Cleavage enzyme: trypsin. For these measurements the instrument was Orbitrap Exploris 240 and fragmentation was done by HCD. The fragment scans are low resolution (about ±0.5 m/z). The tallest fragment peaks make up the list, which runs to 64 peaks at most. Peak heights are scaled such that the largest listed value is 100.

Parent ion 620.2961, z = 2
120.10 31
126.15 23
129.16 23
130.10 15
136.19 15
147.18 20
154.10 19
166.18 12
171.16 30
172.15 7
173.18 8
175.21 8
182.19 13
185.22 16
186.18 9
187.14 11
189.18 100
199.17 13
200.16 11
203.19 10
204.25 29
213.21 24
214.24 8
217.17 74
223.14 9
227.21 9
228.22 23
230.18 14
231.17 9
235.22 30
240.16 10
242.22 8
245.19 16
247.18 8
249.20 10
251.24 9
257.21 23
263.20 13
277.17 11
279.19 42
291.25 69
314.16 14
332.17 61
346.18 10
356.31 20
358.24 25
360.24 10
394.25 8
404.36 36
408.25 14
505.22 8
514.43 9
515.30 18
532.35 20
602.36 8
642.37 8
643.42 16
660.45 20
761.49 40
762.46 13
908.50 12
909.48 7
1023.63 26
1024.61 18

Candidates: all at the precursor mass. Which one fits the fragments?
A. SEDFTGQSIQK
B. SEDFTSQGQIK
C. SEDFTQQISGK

Answer: C
b and y ions with a match: 7 for A, 7 for B and 11 for C.

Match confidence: 99%
Peak labels: y1 147.18, y2 204.25, y3 291.25, y4 404.36, y5 532.35, y6 660.45, y7 761.49, y8 908.50, y9 1023.63, b2 217.17, b3 332.17, y1-H2O 129.16, y2-NH3 187.14, y6-H2O 642.37, y6-NH3 643.42, b2-H2O 199.17, b3-H2O 314.16, a2 189.18, Imm-F 120.10, y7 M+1 762.46, y8 M+1 909.48, y9 M+1 1024.61